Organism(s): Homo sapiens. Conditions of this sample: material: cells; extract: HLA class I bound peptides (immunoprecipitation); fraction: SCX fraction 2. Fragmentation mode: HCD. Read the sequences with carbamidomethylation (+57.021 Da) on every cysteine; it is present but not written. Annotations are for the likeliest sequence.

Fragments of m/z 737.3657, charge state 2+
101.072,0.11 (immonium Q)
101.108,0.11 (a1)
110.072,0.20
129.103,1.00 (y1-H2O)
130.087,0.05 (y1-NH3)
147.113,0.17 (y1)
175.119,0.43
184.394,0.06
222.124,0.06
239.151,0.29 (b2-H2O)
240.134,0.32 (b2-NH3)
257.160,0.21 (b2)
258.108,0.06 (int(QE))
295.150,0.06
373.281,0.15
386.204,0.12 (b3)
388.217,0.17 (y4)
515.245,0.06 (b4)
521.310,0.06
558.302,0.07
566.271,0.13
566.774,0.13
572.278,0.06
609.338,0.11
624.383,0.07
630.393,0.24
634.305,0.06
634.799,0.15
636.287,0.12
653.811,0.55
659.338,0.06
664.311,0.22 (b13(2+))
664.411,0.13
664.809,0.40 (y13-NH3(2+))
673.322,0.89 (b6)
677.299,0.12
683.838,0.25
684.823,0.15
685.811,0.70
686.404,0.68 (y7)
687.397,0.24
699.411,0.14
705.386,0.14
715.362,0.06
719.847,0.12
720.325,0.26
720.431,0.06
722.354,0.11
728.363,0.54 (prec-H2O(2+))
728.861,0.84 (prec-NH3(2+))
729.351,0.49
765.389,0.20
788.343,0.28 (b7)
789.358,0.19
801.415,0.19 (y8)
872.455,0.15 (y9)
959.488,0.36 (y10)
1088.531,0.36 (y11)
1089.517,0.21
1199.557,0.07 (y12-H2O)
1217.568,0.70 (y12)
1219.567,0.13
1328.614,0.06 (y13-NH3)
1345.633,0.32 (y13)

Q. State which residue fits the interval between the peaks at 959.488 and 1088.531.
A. The gap equals 129.043 and corresponds to glutamate (E), which has a residue mass of 129.043.

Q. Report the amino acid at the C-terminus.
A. The residue is lysine (K).

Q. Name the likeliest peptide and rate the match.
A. KQEESADARAPSGK, very high

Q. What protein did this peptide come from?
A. Protein flightless-1 homolog (FLII, Q13045), residues 459 to 472.